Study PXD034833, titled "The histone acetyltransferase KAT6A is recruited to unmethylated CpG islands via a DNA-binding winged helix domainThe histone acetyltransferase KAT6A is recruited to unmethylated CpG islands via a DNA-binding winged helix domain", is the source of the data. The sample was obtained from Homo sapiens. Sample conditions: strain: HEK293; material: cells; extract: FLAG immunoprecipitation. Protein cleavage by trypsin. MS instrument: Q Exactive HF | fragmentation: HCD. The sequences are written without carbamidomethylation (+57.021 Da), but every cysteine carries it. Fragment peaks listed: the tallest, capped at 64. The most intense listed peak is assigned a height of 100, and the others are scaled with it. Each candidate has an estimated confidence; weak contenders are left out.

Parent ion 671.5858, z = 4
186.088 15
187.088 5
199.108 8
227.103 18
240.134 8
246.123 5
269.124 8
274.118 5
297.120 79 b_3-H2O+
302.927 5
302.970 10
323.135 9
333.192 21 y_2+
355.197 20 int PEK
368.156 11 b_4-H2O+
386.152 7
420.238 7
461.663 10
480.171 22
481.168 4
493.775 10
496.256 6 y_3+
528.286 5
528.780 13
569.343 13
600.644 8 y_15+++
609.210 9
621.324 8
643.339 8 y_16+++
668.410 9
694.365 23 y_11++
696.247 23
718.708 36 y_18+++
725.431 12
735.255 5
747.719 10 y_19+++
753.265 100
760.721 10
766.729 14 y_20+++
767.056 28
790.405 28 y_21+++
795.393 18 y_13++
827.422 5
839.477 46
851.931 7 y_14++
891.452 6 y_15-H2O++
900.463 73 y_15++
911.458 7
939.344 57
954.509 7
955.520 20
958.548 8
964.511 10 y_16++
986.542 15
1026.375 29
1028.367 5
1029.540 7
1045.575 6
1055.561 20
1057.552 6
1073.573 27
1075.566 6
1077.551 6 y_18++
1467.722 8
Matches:
#1 EGQAGSPEKPLSDLGRLSYMAYWK, 0.90
Modifications: none; Calculated mass: 2682.3112 Da; Precursor mass error: +1.1 ppm; Share of listed intensity explained: 36%; Backbone bonds with an ion: 11 of 23; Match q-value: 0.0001; From protein: Histone acetyltransferase KAT6A (KAT6A, Q92794); Organism: Homo sapiens; Precursor neutral mass: 2682.314 Da